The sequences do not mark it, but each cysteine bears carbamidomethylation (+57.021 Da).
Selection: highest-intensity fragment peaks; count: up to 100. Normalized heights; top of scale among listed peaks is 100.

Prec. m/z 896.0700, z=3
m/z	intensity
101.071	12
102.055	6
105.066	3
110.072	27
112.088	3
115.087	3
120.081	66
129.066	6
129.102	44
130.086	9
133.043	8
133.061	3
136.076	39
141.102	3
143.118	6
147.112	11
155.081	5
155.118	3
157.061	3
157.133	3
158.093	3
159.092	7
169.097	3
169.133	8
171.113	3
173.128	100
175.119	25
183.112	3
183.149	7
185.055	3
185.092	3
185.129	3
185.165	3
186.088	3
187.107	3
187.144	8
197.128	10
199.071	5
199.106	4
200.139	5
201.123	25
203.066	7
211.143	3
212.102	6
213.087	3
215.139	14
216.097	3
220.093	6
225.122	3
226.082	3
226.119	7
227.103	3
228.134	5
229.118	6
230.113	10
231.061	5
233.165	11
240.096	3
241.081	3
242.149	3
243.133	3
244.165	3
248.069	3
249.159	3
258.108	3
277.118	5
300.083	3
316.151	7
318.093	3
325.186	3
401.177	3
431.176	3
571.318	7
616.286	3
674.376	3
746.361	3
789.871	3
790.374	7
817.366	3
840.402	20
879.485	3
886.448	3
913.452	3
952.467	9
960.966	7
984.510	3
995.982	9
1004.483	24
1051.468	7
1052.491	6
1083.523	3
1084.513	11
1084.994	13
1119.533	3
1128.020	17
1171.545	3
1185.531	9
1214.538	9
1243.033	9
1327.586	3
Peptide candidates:
* SLDDSCSQLTSFLYSFCQQSRR picked at isotope +1 90%
Calculated mass: 2684.1959 Da
Bond coverage: 12 of 21
Source protein: Glycogen [starch] synthase, muscle (GYS1, P13807)
Protein positions: 559-580
Species: Homo sapiens
Neutral mass: 2685.188 Da (M+1 peak)
Order taken from the database: S1-L2, Q8-L9, F12-L13, Y14-C17, Q18-R21
Peaks accounted for: 101.07 imm Q; 112.09 imm R-NH3; 120.08 imm F; 133.04 imm C(cam); 136.08 imm Y; 158.09 y1-NH3; 173.13 a2; 175.12 y1; 183.11 b2-H2O; 185.06 int. DS-H2O; 187.14 int. LT-CO; 197.13 int. LT-H2O; 201.12 b2; 203.07 int. DS; 215.14 int. LT; 216.10 int. SQ; 229.12 int. LD; 231.06 int. DD; 242.15 int. QL; 248.07 int. SC; 300.08 int. DDS-H2O; 316.15 b3; 318.09 int. DDS; 431.18 b4; 616.29 y9++; 674.38 y5; 746.36 y11++; 789.87 y12++; 790.37 y12++ isotope; 817.37 y6-NH3; 840.40 y13++; 952.47 y15-NH3++; 960.97 y15++; 995.98 y16-NH3++; 1004.48 y16++; 1051.47 y8-NH3; 1084.51 y17++; 1128.02 y18++; 1185.53 y19++; 1214.54 y9-NH3; 1243.03 y20++

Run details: Sample species: Homo sapiens. Experimental condition: material: primary fibroblasts; treatment: interleukin 1-beta; extract: cytoplasmic fraction; method: Q Exactive, data-dependent, label-free. Digestion: trypsin. MS/MS fragmentation: HCD.